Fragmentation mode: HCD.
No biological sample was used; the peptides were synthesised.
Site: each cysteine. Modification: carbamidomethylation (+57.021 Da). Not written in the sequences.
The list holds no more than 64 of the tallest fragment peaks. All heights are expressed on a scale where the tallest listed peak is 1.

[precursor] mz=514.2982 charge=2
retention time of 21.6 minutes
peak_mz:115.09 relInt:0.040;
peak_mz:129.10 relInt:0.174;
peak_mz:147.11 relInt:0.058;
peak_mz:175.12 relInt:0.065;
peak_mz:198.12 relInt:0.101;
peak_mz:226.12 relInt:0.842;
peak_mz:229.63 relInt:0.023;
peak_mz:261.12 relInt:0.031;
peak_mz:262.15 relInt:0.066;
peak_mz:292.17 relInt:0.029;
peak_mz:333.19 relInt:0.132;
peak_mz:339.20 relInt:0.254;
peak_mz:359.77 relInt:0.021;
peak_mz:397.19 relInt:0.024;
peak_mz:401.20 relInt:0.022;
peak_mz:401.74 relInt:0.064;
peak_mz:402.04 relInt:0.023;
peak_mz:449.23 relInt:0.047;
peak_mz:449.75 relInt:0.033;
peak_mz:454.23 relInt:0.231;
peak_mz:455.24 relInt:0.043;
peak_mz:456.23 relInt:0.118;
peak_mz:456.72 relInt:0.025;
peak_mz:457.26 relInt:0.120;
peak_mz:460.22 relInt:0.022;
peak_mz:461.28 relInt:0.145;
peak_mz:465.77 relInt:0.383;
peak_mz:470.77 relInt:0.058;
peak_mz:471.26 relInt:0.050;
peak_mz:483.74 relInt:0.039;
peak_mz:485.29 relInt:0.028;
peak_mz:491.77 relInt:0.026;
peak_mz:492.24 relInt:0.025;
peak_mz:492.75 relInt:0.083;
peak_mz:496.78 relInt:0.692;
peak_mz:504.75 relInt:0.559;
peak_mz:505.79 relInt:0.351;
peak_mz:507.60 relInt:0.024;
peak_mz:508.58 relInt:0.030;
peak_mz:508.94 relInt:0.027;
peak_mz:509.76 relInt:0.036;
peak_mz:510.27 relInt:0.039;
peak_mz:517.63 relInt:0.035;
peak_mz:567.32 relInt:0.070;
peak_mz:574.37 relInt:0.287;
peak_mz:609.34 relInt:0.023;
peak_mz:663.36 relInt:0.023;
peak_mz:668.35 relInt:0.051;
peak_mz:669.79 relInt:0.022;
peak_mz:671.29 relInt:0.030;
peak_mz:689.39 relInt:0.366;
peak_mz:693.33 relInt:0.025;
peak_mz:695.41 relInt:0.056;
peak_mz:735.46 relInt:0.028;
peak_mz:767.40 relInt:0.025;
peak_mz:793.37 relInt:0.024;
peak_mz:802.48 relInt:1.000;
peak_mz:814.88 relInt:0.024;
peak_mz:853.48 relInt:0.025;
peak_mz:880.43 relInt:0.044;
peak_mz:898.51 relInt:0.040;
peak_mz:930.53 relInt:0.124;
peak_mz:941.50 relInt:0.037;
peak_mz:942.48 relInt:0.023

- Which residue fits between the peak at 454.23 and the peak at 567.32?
  Delta = 113.09; match: leucine or isoleucine (L/I) (residue mass 113.08).

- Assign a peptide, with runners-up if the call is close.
    PQLDLKASR	99%

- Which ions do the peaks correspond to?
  {"175.12": "y1", "262.15": "y2", "333.19": "y3", "461.28": "y4", "574.37": "y5", "689.39": "y6", "802.48": "y7", "401.74": "y7(2+)", "930.53": "y8", "465.77": "y8(2+)", "226.12": "b2", "339.20": "b3", "454.23": "b4", "567.32": "b5", "695.41": "b6", "853.48": "b8", "457.26": "y8-NH3(2+)", "198.12": "a2", "505.79": "p-NH3(2+)"}

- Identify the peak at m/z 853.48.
  Ion: b8. m/z: 853.48. Corresponds to the first 8 residues (PQLDLKAS), charge 1+.

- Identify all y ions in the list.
  y1, y2, y3, y4, y5, y6, y7 and y8.

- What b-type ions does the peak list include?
  b2, b3, b4, b5, b6 and b8.

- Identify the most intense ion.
  mz=802.48; ion=y7; description=the last 7 residues (LDLKASR), charge 1+